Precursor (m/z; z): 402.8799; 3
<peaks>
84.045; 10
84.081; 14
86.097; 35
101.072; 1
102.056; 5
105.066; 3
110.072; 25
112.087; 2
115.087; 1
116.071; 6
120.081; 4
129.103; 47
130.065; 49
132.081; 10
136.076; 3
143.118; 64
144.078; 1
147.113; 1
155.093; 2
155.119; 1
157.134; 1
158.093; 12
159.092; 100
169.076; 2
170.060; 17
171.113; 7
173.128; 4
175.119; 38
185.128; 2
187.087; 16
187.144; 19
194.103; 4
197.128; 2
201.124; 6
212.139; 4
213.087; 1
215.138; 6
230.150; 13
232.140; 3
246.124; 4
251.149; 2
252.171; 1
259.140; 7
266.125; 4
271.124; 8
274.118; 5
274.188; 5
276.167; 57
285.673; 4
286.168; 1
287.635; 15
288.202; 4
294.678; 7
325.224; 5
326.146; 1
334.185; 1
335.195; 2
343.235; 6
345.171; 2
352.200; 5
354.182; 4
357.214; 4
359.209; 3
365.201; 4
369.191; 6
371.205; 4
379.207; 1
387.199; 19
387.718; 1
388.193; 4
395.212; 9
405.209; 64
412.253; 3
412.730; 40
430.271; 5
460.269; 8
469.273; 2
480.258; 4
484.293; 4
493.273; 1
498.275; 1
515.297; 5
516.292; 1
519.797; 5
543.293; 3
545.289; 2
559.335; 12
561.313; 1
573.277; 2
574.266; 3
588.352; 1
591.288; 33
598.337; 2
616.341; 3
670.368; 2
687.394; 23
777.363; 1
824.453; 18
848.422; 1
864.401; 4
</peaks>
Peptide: TKLSWWETR
Confidence: 99%
Chemical formula: C56H83N15O15 | Calculated monoisotopic mass: 1205.6193 Da | Precursor mass error: -1.2 ppm | Matched intensity: 49% | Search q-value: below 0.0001 | Protein: Uroporphyrin-III C-methyltransferase (hemD, Q0RS15) | Position in protein: 317-325 | Species: Frankia alni
Explained peaks:
imm(E-H2O)	84.05
imm(K-NH3)	84.08
imm(L/I)	86.10
imm(E)	102.06
imm(R-NH3)	112.09
y1-NH3	158.09
imm(W)	159.09
int(LS-CO)	173.13
y1	175.12
y3-H2O++	194.10
int(LS)	201.12
b2-H2O	212.14
b2	230.15
int(SW-CO)	246.12
y2-NH3	259.14
int(SW)	274.12
y2	276.17
y4-NH3++	287.64
b3-H2O	325.22
b3	343.24
y3-H2O	387.20
y3	405.21
b4-H2O	412.25
b4	430.27
int(KLSW)	515.30
y4-H2O	573.28
y4-NH3	574.27
a5	588.35
y4	591.29
b5-H2O	598.34
b5	616.34
y5	777.36
y6	864.40
Another precursor seems to contribute: GITIHQVWVR [z=3] - b2 171.11, y2 274.19, y3 460.27, y4 559.34, y5 687.39, y6 824.45

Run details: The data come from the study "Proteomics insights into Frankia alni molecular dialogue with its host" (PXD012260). The sample derives from Frankia alni ACN14a. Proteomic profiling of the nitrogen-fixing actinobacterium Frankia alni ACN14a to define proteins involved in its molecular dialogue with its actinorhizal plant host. Conditions of this sample: strain: ACN14a. Digestion of the proteins employed trypsin. Instrument: Q Exactive.